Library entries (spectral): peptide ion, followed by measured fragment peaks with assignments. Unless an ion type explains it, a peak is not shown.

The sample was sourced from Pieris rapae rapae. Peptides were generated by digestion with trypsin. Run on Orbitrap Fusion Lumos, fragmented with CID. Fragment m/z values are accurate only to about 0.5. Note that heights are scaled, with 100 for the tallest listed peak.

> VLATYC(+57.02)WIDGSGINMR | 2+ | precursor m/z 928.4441
420.1 24 y(3)
530.1 13 b(5)-H2O
533.2 9 y(4)
548.2 13 b(5)
590.1 38 y(5)
591.1 12 y(5) M+1
654.9 14 y(11) 2+
690.3 20 b(6)-H2O
708.2 8 b(6)
734.3 68 y(7)
735.2 23 y(7) M+1
786.8 14 y(13) 2+
822.5 69 y(14) 2+
831.3 10 y(8)-H2O
849.3 100 y(8)
850.4 37 y(8) M+1
876.3 22 b(7)-H2O
894.3 14 b(7)
895.2 8 b(7) M+1
962.5 61 y(9)
963.4 19 y(9) M+1
989.4 28 b(8)-H2O
990.3 8 b(8)-H2O M+1
1007.5 15 b(8)
1122.4 54 b(9)
1123.4 20 b(9) M+1
1148.4 61 y(10)
1149.5 19 y(10) M+1
1179.3 16 b(10)
1180.3 9 b(10) M+1
1248.5 20 b(11)-H2O
1249.4 9 b(11)-H2O M+1
1266.5 26 b(11)
1291.5 18 y(11)-NH3
1308.5 86 y(11)
1309.5 45 y(11) M+1
1436.6 25 b(13)
1437.6 19 b(13) M+1
1471.5 34 y(12)
1472.5 17 y(12) M+1
ID confidence: secure, 99%

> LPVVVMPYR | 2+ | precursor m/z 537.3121
211.1 14 b(2)
310.1 15 b(3)
409.2 36 b(4)
435.2 27 y(3)
480.8 100 y(8) 2+
508.3 40 b(5)
509.2 12 b(5) M+1
566.3 60 y(4)
665.3 87 y(5)
666.2 32 y(5) M+1
764.3 52 y(6)
765.3 24 y(6) M+1
846.4 59 y(7)-NH3
847.3 29 y(7)-NH3 M+1
863.3 26 y(7)
864.3 17 y(7) M+1
ID confidence: secure, 99%

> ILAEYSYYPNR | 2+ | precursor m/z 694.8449
386.1 90 y(3)
531.1 12 y(4)-H2O
549.2 74 y(4)
638.4 15 y(10) 2+
659.3 100 b(6)-H2O
685.4 77 precursor-H2O 2+
712.3 25 y(5)
1162.5 47 y(9)
1163.4 35 y(9) M+1
ID confidence: probable, 95%